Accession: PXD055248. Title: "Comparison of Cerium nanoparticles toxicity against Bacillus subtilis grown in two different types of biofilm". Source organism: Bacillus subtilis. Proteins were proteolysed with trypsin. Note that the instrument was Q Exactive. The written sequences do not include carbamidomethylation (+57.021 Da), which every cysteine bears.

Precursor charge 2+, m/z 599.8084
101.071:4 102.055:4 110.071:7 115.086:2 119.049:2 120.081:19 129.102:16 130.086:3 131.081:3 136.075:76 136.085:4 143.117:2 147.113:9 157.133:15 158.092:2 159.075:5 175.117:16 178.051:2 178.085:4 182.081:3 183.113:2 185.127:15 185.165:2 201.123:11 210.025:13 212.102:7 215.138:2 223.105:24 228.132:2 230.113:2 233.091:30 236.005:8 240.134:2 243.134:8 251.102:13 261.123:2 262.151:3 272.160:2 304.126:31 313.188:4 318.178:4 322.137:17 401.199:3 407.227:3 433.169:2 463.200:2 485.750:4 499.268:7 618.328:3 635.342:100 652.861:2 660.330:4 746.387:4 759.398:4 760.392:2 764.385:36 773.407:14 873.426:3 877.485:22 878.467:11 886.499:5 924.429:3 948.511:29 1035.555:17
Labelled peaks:
ion	m/z
y1	175.117
y2	262.151
y5	635.342
y5++	318.178
y6	764.385
y7	877.485
y8	948.511
y9	1035.555
b2	251.102
b3	322.137
y1-NH3	158.092
y5-NH3	618.328
y6-H2O	746.387
b2-H2O	233.091
b3-H2O	304.126
a2	223.105
SA-CO internal	131.081
AL-CO internal	157.133
SA internal	159.075
IS-H2O internal	183.113
AL internal	185.127
IS internal	201.123
LE-CO internal	215.138
LE internal	243.134
PY internal	261.123
SAL internal	272.160
SALE internal	401.199
E immonium	102.055
Y immonium	136.075
Call: YSALEPYISR
How sure: high
Competing matches: none
Modifications: none
Chemical formula: C55H83N13O17
Calculated mass: 1197.6030 Da
Explained intensity: 73%
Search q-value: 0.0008
Protein: Probable superoxide dismutase [Fe] (sodF, O35023)
Position in protein: 89-98
Precursor neutral mass: 1197.602 Da